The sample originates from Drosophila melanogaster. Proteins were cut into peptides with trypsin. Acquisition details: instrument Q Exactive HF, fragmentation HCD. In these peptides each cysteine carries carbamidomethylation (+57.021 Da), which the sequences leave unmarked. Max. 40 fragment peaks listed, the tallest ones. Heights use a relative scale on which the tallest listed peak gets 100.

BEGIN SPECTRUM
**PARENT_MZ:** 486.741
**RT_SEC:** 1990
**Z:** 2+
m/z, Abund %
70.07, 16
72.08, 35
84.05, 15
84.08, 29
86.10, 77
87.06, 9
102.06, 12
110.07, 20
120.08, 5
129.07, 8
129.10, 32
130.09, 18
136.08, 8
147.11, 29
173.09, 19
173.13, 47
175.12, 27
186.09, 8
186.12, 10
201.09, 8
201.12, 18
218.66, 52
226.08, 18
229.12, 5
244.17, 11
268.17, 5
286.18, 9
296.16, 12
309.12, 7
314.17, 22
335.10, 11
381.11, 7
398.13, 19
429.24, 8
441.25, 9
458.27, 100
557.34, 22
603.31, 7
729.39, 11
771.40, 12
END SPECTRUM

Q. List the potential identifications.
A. ENGDVPSVR
Confidence: very strong

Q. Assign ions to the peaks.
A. 70.07 (Imm-P), 72.08 (Imm-V), 84.05 (Imm-E-H2O), 87.06 (Imm-N), 102.06 (a(1)), 175.12 (y(1)), 226.08 (b(2)-H2O), 398.13 (b(4)-H2O), 441.25 (y(4)-NH3), 458.27 (y(4)), 557.34 (y(5)), 729.39 (y(7))

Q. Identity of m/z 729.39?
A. The ion at m/z 729.39 is y(7), corresponding to the last 7 residues (GDVPSVR), charge 1+.